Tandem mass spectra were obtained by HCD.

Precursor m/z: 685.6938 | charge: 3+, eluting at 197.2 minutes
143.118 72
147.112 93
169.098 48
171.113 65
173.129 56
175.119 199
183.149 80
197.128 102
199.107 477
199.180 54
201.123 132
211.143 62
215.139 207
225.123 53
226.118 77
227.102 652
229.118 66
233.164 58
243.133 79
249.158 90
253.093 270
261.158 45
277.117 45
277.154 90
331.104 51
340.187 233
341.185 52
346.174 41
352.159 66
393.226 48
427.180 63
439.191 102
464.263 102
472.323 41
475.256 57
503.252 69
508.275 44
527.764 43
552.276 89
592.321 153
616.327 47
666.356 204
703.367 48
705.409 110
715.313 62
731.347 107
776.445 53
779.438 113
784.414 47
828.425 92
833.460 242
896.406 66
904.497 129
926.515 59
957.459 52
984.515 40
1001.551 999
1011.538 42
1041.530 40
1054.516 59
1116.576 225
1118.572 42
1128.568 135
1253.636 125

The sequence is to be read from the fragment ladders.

The precursor's neutral mass is 2054.060 Da, given m/z 685.6938 and charge 3+.

For the y series, read from the C-terminus and start from water plus a proton (19.018):
y1 175.119: +156.101 = R
y3 393.226: +218.107 = a mass that would fit A + F
y4 464.263: +71.037 = A
y5 592.321: +128.058 = Q
y6 705.409: +113.088 = L/I
y7 776.445: +71.036 = A
y8 833.460: +57.015 = G
y9 904.497: +71.037 = A
y10 1001.551: +97.054 = P
y11 1116.576: +115.025 = D
y12 1253.636: +137.060 = H
Remainder from the last y ion to MH+: 801.43 = unidentified residues

b series, reading in from the N-terminus, initial value a proton (1.007):
b2 227.102: +226.095 = a mass that would fit E + P
b3 340.187: +113.085 = L/I
b4 503.252: +163.065 = Y
b5 616.327: +113.075 = L/I
b6 703.367: +87.040 = S
b? 1054.516: +351.149 = unidentified residues

Joining the ladders at b 703.367 and y 1253.636: 99.07 = V

What the steps support is {226.095}LYLSVHDPAGALQA{218.107}R; they leave the rest open. L stands for leucine or isoleucine, which have the same mass.

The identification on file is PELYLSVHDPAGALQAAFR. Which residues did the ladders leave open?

The gap of 226.095 is PE, calculated 226.095.
The gap of 218.107 is AF, calculated 218.106.
The peptide's calculated mass is 2054.059 Da.

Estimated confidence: confident
Peak labels: 169.098 = PA internal | 173.129 = LS-CO internal | 175.119 = y1 | 199.107 = a2 | 201.123 = LS internal | 215.139 = EL-CO internal | 225.123 = EL-H2O internal | 226.118 = PAG internal | 227.102 = b2 | 243.133 = EL internal | 249.158 = LY-CO internal | 253.093 = HD internal | 277.154 = LY internal | 340.187 = b3 | 352.159 = VHD internal | 393.226 = y3 | 439.191 = SVHD internal | 464.263 = y4 | 475.256 = a4 | 503.252 = b4 | 527.764 = b9(2+) | 592.321 = y5 | 616.327 = b5 | 703.367 = b6 | 705.409 = y6 | 776.445 = y7 | 784.414 = b7-H2O | 833.460 = y8 | 904.497 = y9 | 984.515 = y10-NH3 | 1001.551 = y10 | 1054.516 = b9 | 1116.576 = y11 | 1253.636 = y12